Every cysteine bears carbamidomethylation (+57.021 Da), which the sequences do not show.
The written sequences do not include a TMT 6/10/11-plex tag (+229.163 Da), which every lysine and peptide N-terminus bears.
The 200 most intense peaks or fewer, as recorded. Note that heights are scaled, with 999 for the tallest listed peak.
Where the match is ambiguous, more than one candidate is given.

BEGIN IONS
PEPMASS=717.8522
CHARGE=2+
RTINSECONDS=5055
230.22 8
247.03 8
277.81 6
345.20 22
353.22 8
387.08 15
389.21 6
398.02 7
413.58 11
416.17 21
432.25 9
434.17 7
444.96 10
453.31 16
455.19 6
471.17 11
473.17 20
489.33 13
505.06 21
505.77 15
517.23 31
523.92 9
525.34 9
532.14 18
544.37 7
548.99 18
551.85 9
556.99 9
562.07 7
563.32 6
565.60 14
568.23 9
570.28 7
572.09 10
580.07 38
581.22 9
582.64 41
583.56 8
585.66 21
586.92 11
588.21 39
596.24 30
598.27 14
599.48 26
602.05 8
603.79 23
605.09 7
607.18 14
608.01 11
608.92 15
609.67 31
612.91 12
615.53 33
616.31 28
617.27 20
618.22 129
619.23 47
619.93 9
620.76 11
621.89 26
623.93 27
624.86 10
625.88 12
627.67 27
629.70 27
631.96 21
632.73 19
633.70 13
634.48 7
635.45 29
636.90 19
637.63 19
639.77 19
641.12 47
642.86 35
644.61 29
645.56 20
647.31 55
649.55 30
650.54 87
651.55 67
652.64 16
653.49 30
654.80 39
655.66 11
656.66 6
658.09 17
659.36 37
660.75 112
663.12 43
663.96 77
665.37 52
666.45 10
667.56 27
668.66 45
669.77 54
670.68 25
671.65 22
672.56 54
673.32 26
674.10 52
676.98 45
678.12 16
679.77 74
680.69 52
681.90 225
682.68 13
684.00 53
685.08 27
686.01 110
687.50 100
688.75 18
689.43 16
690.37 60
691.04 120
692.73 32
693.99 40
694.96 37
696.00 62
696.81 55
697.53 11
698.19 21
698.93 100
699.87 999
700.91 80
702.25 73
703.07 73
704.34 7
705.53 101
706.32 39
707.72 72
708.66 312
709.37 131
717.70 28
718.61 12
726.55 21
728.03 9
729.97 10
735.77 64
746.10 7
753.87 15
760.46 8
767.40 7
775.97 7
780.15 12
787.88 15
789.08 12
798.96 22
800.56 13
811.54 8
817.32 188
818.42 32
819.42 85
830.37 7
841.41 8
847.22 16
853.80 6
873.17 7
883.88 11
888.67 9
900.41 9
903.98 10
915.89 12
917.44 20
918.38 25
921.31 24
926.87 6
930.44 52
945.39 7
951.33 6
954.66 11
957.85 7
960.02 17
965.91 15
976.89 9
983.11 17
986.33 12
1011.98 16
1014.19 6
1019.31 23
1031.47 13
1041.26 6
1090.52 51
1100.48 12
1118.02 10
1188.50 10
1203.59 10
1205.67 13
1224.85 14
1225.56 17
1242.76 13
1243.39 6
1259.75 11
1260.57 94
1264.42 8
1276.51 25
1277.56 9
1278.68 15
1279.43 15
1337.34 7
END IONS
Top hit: DATANDITNDR
P(correct): 0.99
Mods: only the fixed ones; Molecular formula: C54[13C]4H96N17[15N]O24; Precursor error: -3.5 ppm; Explained intensity: 17%; Backbone bonds with an ion: 8 of 10; Species: Rattus norvegicus; Measured neutral mass: 1433.690 Da; Order taken from the database: T8-D10
Identified fragments:
708.66 → precursor-H2O++
817.32 → b6+
618.22 → y5+
1260.57 → b10+
702.25 → b5+
930.44 → b7+
1090.52 → y10+
619.23 → y5+ iso1
588.21 → b4+
818.42 → b6+ iso1
517.23 → b3+
918.38 → y8+
1019.31 → y9+
345.20 → b1+
505.06 → y4+
416.17 → b2+

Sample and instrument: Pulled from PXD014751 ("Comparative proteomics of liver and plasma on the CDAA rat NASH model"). Species sampled: Rattus norvegicus. Recorded for this sample: strain: Han Wistar (RjHan:WI); time: 12 weeks on diet; diet: CDAA and CSAA animals mixed in one TMT plex. Enzymatic digestion was performed using trypsin. The fragmentation method was CID, and the measurements were made on Orbitrap Fusion Lumos. Fragment m/z values are accurate only to about 0.5.